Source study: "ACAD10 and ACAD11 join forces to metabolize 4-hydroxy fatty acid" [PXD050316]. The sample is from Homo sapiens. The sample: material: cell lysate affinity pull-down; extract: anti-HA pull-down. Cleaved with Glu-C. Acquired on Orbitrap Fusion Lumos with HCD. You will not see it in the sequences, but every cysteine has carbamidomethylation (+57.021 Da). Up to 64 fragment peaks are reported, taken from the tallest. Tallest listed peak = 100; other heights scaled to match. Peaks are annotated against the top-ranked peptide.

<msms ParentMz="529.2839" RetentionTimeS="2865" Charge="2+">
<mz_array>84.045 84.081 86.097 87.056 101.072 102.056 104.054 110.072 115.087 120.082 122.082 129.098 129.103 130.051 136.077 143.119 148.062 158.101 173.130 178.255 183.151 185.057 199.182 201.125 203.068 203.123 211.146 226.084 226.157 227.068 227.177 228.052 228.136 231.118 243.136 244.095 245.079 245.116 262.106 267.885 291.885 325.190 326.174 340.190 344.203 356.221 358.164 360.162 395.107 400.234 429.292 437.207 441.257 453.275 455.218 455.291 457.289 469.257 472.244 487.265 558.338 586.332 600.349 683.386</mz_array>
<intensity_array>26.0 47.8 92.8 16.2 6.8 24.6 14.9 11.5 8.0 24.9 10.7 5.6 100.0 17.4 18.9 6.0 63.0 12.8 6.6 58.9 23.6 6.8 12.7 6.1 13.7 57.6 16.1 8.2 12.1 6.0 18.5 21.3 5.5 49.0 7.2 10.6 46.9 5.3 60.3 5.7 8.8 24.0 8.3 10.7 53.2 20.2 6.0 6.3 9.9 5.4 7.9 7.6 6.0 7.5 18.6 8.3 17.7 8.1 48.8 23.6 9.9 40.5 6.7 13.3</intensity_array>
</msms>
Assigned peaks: {"84.045": "imm E-H2O", "86.097": "imm L/I", "87.056": "imm N", "102.056": "imm E", "104.054": "imm M", "130.051": "y(1)-H2O+", "148.062": "y(1)+", "183.151": "internal PL-CO", "199.182": "internal LL-CO", "203.123": "a(2)+", "211.146": "internal PL", "227.177": "internal LL", "228.136": "internal LN", "231.118": "b(2)+", "243.136": "internal LE", "244.095": "y(2)-H2O+", "245.079": "y(2)-NH3+", "262.106": "y(2)+", "325.190": "internal PLN", "340.190": "internal LEP", "344.203": "b(3)+", "356.221": "internal LLE", "358.164": "y(3)-NH3+", "429.292": "a(4)+", "453.275": "internal LLEP", "455.218": "y(4)-NH3+", "455.291": "internal VLLE", "457.289": "b(4)+", "472.244": "y(4)+", "558.338": "a(5)+", "586.332": "b(5)+", "683.386": "b(6)+"}
Proposed peptide: MVLLEPLNE
Match confidence: almost certain, 99%
Other contenders: none in contention
PTMs: none | Monoisotopic mass: 1056.5525 Da | Explained intensity: 63% | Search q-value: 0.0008 | Protein: Unconventional myosin-Ib (MYO1B, O43795) | Protein positions: 20-28 | Precursor neutral mass: 1056.553 Da | Termini: one end was not made by the enzyme | Order not fixed by the main ion series: M1-V2